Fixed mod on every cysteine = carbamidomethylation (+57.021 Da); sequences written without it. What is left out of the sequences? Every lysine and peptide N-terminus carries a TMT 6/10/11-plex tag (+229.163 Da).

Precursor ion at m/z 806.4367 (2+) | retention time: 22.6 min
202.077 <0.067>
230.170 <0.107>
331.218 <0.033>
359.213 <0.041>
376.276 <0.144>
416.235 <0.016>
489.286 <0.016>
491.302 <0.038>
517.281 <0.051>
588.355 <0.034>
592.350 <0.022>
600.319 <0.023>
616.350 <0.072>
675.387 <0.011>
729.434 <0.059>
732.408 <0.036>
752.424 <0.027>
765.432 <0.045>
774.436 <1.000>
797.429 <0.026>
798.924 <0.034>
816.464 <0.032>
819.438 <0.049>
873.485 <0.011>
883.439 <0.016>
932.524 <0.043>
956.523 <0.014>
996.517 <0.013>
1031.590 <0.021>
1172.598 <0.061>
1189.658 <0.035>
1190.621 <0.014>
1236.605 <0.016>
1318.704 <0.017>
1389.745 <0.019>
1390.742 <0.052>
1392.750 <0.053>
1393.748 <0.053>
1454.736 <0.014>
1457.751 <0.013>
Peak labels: {"y1": 376.276, "y2": 491.302, "y3": 592.350, "y6": 883.439, "y7": 996.517, "b1": 359.213, "b2": 416.235, "b3": 517.281, "b4": 616.350, "b5": 729.434, "b6": 816.464, "b7": 873.485, "b10": 1236.605, "y4-CH4SO": 675.387, "y5-CH4SO": 732.408, "y6-CH4SO": 819.438, "y7-CH4SO": 932.524, "y8-CH4SO": 1031.590, "y10-CH4SO": 1189.658, "b8-CH4SO": 956.523, "b10-CH4SO": 1172.598, "a1": 331.218, "a3": 489.286, "a4": 588.355, "precursor-CH4SO 2+": 774.436, "precursor-H2O 2+": 797.429, "cleaved tag": 230.170}
Interpretation: EGTVLSGM(ox)TDK
How sure: 99%
Runners-up: none
PTMs: oxidation on M8 | Formula: C62[13C]8H120N14[15N]2O24S | Theoretical neutral mass: 1610.8591 Da | Mass error: -0.2 ppm | Share of listed intensity explained: 82% | Bond coverage: 10 of 10 | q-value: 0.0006 | Order not shown by the fragments: none

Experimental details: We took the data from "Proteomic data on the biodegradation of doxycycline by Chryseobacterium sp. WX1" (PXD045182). Sample from Chryseobacterium sp. P567. Experimental condition: strain: WX1; material: cells; time: 24 h; medium: doxycycline degradation medium. The sample was digested using trypsin. Fragmentation was carried out by HCD, with Orbitrap Exploris 480 as the instrument.